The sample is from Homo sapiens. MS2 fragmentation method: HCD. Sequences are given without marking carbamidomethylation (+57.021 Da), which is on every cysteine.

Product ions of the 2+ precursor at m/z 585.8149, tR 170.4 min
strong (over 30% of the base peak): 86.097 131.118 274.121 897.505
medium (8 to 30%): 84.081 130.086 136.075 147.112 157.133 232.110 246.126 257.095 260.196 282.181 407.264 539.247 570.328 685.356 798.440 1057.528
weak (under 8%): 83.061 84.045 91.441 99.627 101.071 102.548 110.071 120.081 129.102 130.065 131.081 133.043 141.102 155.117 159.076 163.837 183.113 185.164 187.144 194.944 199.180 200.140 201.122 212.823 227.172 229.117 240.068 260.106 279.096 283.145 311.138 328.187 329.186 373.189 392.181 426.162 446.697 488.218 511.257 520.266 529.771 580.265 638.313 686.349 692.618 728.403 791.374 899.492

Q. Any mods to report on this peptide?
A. Nope.

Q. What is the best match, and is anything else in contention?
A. LCVLDYFIK
Certainty: almost certain
Close rivals: n/a

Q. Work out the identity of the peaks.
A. {"86.10": "imm L/I", "274.12": "b2+", "897.51": "y7+", "798.44": "y6+", "232.11": "CV-CO internal", "570.33": "y4+", "246.13": "a2+", "260.20": "y2+", "84.08": "imm K-NH3", "147.11": "y1+", "685.36": "y5+", "1057.53": "y8+", "136.08": "imm Y", "407.26": "y3+", "539.25": "LDYF internal", "130.09": "y1-NH3+", "120.08": "imm F", "426.16": "DYF internal", "373.19": "b3+", "129.10": "y1-H2O+", "392.18": "LDY internal", "520.27": "y8-H2O++", "260.11": "CV internal", "133.04": "imm C(cam)", "311.14": "YF internal", "328.19": "VLD internal", "283.15": "YF-CO internal", "201.12": "LD-CO internal", "229.12": "LD internal", "279.10": "DY internal", "488.22": "CVLD internal"}

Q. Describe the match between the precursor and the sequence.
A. m/z calculated: 585.8150. Resulting error: -0.2 ppm.